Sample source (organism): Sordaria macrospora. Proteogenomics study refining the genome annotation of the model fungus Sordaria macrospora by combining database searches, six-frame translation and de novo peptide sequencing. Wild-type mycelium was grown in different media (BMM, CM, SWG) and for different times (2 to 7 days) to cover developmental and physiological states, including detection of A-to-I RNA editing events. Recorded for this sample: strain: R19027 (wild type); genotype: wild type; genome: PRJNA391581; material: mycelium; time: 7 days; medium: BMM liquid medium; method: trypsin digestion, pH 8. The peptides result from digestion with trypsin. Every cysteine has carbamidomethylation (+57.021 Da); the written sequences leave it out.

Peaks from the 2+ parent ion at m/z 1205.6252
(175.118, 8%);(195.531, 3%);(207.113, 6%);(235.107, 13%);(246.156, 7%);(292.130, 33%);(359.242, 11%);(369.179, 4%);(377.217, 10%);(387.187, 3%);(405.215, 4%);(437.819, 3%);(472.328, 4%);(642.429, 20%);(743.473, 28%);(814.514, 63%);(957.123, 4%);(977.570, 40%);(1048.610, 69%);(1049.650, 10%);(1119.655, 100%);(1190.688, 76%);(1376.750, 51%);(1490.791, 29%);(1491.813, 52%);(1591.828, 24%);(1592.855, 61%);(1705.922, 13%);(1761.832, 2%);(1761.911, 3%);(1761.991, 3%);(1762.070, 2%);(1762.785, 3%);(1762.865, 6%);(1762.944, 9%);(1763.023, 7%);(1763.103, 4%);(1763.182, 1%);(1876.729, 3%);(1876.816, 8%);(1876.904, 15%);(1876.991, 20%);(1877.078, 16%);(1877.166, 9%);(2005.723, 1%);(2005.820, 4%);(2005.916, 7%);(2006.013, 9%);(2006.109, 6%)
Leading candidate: AYGIENGLTN[Deamidated]WAAAYATGLLLAR [98%]
Elemental formula: C110H168N28O33
Calculated monoisotopic mass: 2409.2329 Da
Precursor mass error: +1.2 ppm
Explained intensity: 80%
Cleavages seen: 20 of 22
From protein: Ribosomal protein L5 homologue (smu4331, Q2WEJ8)
Residues: 29-51
Organism: Sordaria macrospora
Precursor neutral mass: 2409.236 Da
Fragment matches:
(175.118, 8%) [y1];(195.531, 3%) [n/a];(207.113, 6%) [a2];(235.107, 13%) [b2];(246.156, 7%) [y2];(292.130, 33%) [b3];(359.242, 11%) [y3];(369.179, 4%) [n/a];(377.217, 10%) [a4];(387.187, 3%) [internal GLTN[Deamidated]];(405.215, 4%) [b4];(437.819, 3%) [n/a];(472.328, 4%) [y4];(642.429, 20%) [y6];(743.473, 28%) [y7];(814.514, 63%) [y8];(957.123, 4%) [n/a];(977.570, 40%) [y9];(1048.610, 69%) [y10];(1049.650, 10%) [n/a];(1119.655, 100%) [y11];(1190.688, 76%) [y12];(1376.750, 51%) [y13];(1490.791, 29%) [n/a];(1491.813, 52%) [y14];(1591.828, 24%) [n/a];(1592.855, 61%) [y15];(1705.922, 13%) [y16];(1761.832, 2%) [n/a];(1761.911, 3%) [n/a];(1761.991, 3%) [n/a];(1762.070, 2%) [n/a];(1762.785, 3%) [n/a];(1762.865, 6%) [n/a];(1762.944, 9%) [y17];(1763.023, 7%) [n/a];(1763.103, 4%) [n/a];(1763.182, 1%) [n/a];(1876.729, 3%) [n/a];(1876.816, 8%) [n/a];(1876.904, 15%) [n/a];(1876.991, 20%) [y18];(1877.078, 16%) [n/a];(1877.166, 9%) [n/a];(2005.723, 1%) [n/a];(2005.820, 4%) [n/a];(2005.916, 7%) [n/a];(2006.013, 9%) [y19];(2006.109, 6%) [n/a]